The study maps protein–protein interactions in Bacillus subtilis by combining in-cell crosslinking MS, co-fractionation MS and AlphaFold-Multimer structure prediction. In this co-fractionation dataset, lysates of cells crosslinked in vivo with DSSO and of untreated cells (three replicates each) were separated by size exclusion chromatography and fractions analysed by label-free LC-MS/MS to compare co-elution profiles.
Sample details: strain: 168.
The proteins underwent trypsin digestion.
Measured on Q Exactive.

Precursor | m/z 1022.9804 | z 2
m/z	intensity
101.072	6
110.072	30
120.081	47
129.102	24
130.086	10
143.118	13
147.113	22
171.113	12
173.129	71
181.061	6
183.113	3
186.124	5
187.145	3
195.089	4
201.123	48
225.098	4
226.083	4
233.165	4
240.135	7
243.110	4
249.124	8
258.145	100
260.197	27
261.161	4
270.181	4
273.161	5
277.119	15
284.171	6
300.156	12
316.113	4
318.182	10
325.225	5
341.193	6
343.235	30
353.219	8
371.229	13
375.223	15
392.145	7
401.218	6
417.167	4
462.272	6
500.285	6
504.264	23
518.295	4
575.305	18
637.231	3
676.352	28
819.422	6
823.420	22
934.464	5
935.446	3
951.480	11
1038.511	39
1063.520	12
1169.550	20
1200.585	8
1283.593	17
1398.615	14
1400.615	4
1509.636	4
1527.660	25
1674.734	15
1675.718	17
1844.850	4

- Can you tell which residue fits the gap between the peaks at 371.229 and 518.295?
  The residue mass of phenylalanine (F) is 147.068, which matches the gap of 147.066.

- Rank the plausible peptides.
  TVGLFEDNMSQFTAEDLK
Certainty: near certain, 99%

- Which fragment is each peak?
  101.072 → immonium Q
120.081 → immonium F
129.102 → y1-H2O
130.086 → y1-NH3
143.118 → internal GL-CO
147.113 → y1
171.113 → internal GL
173.129 → a2
183.113 → b2-H2O
201.123 → b2
233.165 → internal LF-CO
240.135 → b3-H2O
249.124 → internal FT
258.145 → b3
260.197 → y2
261.161 → internal LF
270.181 → internal VGL
277.119 → internal FE
316.113 → internal AED
318.182 → internal GLF
343.235 → a4
353.219 → b4-H2O
371.229 → b4
375.223 → y3
392.145 → internal FED
500.285 → b5-H2O
504.264 → y4
518.295 → b5
575.305 → y5
676.352 → y6
823.420 → y7
951.480 → y8
1038.511 → y9
1169.550 → y10
1283.593 → y11
1398.615 → y12
1527.660 → y13
1674.734 → y14
1844.850 → y16

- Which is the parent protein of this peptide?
  Probable acyl-CoA dehydrogenase (fadE, O32176), residues 325 to 342.

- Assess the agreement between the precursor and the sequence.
  Theoretical m/z = 1022.9802, thus error = +0.2 ppm.